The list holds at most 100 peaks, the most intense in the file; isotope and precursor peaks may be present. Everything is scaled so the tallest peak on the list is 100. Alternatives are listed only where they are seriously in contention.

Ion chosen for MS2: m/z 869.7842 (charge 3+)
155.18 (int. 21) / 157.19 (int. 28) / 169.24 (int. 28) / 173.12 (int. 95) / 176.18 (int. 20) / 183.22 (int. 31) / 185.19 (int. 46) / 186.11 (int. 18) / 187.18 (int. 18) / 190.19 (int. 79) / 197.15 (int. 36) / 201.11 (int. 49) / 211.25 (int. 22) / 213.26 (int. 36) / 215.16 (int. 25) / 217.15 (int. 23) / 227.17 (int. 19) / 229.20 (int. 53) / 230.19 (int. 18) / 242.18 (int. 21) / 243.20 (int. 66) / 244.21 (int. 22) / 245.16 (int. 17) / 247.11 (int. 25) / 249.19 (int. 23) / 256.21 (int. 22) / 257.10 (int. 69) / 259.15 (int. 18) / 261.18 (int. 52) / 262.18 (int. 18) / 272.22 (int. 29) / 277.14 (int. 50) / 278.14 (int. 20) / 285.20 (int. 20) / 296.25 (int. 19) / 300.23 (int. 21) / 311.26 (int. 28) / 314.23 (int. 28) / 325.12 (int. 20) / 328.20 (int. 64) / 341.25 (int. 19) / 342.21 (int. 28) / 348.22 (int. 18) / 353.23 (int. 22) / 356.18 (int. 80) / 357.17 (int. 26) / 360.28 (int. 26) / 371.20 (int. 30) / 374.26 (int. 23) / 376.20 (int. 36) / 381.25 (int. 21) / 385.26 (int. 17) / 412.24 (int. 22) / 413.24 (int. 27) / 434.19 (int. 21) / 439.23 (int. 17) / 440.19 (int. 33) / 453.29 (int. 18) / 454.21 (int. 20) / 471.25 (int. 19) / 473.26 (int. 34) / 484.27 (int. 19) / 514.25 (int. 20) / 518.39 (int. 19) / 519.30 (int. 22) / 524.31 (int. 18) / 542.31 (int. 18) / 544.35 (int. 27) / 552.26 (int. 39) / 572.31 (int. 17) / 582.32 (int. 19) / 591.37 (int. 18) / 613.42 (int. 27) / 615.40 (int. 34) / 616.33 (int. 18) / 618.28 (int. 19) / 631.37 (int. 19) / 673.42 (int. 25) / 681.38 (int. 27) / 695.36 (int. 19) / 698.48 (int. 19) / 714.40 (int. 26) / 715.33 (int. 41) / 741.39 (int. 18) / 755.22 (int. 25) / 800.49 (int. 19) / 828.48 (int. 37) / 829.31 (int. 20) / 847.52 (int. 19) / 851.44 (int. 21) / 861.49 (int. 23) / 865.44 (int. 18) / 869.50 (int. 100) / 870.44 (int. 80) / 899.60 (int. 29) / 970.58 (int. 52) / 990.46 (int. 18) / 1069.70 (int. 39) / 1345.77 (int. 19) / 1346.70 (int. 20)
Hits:
1. VGAGAPVYLAAVM[Oxidation]EYLAAEVLELAGN - very strong
Modifications: oxidation on M13
Mass error: +0.2 ppm
Bond coverage: 14 of 25
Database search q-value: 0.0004
Termini: one end was not made by the enzyme
Stretches of unproven order: V1-G2, A3-G4, Y8-L9, M13-E14, L16-E22, G25-N26
Marked peaks: 356.18 b5, 190.19 y2, 243.20 y3-H2O, 261.18 y3, 970.58 b11, 715.33 y7 or b8, 552.26 b7, 1069.70 b12, 828.48 b9, 899.60 b10, 157.19 b2, 357.17 b5 iso1, 673.42 b14²⁺, 755.22 b15²⁺, 374.26 y4, 285.20 b4, 829.31 b9 iso1, 1346.70 b14 iso1, 1345.77 b14, 453.29 b6

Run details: Sampled organism(s): Apis mellifera. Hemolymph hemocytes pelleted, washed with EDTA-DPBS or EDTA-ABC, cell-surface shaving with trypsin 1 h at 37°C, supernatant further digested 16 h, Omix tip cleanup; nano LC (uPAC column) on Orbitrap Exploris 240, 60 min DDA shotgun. The protease here was trypsin. Fragmentation was carried out by HCD, with Orbitrap Exploris 240 as the instrument. Fragment m/z values are accurate only to about 0.5.